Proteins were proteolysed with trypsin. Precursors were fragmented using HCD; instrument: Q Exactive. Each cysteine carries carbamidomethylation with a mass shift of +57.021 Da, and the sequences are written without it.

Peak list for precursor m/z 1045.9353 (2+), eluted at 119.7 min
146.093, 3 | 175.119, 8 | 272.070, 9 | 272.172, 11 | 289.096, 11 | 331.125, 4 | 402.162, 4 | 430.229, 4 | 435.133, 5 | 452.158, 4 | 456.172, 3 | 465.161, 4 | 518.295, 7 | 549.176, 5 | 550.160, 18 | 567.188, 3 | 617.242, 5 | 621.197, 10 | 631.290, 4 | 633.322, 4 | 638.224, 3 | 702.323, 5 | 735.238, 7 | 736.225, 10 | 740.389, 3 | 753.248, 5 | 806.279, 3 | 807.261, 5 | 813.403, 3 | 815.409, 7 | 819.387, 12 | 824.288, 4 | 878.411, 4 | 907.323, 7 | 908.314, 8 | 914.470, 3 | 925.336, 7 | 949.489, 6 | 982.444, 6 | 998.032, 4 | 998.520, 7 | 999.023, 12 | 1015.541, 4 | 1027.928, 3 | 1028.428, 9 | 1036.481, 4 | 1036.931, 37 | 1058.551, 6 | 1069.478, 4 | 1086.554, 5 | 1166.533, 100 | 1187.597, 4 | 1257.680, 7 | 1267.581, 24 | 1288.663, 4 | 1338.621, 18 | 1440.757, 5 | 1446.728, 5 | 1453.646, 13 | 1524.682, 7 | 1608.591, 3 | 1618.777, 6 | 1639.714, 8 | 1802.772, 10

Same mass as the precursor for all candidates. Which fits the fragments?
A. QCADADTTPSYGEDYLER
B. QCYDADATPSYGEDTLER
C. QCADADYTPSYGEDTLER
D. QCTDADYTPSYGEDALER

Selected: B, QCYDADATPSYGEDTLER. Match counts for b and y ions: 3 for A, 20 for B, 12 for C and 3 for D.

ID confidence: 99%
Peaks accounted for:
175.119,y1
518.295,y4
633.322,y5
819.387,y7
982.444,y8
1069.478,y9
1166.533,y10
1267.581,y11
1338.621,y12
1453.646,y13
1524.682,y14
1639.714,y15
1802.772,y16
289.096,b2
452.158,b3
567.188,b4
638.224,b5
753.248,b6
824.288,b7
925.336,b8
272.070,b2-NH3
435.133,b3-NH3
549.176,b4-H2O
550.160,b4-NH3
621.197,b5-NH3
735.238,b6-H2O
736.225,b6-NH3
806.279,b7-H2O
807.261,b7-NH3
907.323,b8-H2O
908.314,b8-NH3
1036.931,prec-H2O 2+
465.161,int(YDAD)